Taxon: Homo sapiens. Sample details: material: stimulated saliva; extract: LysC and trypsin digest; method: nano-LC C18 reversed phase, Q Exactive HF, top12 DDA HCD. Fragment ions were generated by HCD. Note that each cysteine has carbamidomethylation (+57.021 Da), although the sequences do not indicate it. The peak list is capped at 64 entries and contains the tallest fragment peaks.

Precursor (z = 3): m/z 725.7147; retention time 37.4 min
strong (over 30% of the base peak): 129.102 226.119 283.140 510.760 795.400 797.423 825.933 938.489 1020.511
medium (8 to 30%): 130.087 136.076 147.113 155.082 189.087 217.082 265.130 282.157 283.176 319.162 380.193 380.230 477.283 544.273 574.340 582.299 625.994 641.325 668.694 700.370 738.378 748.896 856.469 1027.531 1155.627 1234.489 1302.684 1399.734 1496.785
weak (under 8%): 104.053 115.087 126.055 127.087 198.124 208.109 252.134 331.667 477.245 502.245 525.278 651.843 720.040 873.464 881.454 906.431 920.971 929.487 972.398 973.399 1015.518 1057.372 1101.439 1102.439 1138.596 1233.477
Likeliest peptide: GNKPQGPPPPGKPQGPPPQGDK
Certainty: 99%
Modifications: none
Elemental formula: C96H151N29O29
Calculated mass: 2174.1232 Da
Mass error: -0.4 ppm
Matched intensity: 86%
Backbone bonds with an ion: 15 of 21
Observed mass: 2174.122 Da
Order not fixed by the main ion series: G1-N2, P4-Q5, P10-G11, P13-Q14, P18-Q19, G20-D21
Peaks accounted for: {"internal-GP-CO": 127.087, "y1-H2O": 129.102, "y1-NH3": 130.087, "y1": 147.113, "internal-GP": 155.082, "internal-PQ-CO": 198.124, "internal-PQ": 226.119, "internal-GPP": 252.134, "b3-H2O": 282.157, "b3-NH3": 283.140, "internal-PGK": 283.176, "y3": 319.162, "b7-NH3^2": 331.667, "b4-NH3": 380.193, "internal-PPGK": 380.230, "b10-NH3^2": 477.245, "internal-PPPGK": 477.283, "y10-NH3^2": 502.245, "y10^2": 510.760, "b5": 525.278, "y5": 544.273, "b6": 582.299, "y19^3": 625.994, "y6": 641.325, "y13^2": 651.843, "y20^3": 668.694, "y14^2": 700.370, "prec-NH3^3": 720.040, "y7": 738.378, "y15^2": 748.896, "y8": 795.400, "y16^2": 797.423, "y17^2": 825.933, "b9": 873.464, "y18-NH3^2": 881.454, "y9-NH3": 906.431, "y19-H2O^2": 929.487, "y19^2": 938.489, "y10": 1020.511, "b11": 1027.531, "b12-NH3": 1138.596, "b12": 1155.627, "y13": 1302.684, "y14": 1399.734, "y15": 1496.785}